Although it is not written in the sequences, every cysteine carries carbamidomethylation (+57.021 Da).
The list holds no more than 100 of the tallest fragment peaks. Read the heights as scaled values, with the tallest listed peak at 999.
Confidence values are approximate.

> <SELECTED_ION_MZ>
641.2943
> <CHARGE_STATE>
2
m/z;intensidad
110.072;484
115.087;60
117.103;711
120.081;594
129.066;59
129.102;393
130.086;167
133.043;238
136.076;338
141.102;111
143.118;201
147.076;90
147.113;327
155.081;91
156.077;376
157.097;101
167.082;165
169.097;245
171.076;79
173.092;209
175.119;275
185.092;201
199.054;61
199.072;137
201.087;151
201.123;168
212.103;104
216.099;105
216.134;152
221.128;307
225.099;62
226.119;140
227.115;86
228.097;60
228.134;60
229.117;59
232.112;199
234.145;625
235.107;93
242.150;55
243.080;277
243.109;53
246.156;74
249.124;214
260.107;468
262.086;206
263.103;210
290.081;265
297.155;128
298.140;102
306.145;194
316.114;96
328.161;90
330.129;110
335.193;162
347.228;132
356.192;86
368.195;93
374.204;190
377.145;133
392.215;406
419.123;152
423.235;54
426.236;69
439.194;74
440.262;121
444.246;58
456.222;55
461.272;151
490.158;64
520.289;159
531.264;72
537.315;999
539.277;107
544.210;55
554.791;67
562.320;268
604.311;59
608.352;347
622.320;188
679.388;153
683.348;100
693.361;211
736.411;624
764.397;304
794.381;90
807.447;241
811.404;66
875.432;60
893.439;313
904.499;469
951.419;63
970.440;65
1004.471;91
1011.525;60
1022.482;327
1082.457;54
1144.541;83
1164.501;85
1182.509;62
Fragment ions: [(147.113, "y1+"), (234.145, "y2+"), (347.228, "y3+"), (461.272, "y4+"), (562.320, "y5+"), (693.361, "y6+"), (764.397, "y7+"), (893.439, "y8+"), (1022.482, "y9+"), (1182.509, "y10+"), (260.107, "b2+"), (129.102, "y1-H2O+"), (130.086, "y1-NH3+"), (216.134, "y2-H2O+"), (444.246, "y4-NH3+"), (875.432, "y8-H2O+"), (1004.471, "y9-H2O+"), (1164.501, "y10-H2O+"), (232.112, "a2+"), (330.129, "int. EEA"), (419.123, "int. CEE"), (490.158, "int. CEEA"), (133.043, "immonium C(cam)")]
Ranked matches: {"VCEEAMTNLSK": "high, 99%"}
PTMs: only the fixed ones | Molecular formula: C51H88N14O20S2 | Calculated monoisotopic mass: 1280.5741 Da | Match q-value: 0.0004 | Observed mass: 1280.574 Da | Order taken from the database: none

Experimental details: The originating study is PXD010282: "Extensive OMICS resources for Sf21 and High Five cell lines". Species in the dataset: Spodoptera frugiperda and Trichoplusia ni. Recorded for this sample: strain: Sf21; material: cells; extract: tryptic peptides, high pH reversed-phase prefractionated; method: MaxQuant Andromeda peak list, HCD FTMS. Proteins were subjected to digestion with trypsin. Processing: isotope clusters collapsed and converted to charge 1; other peaks left as measured.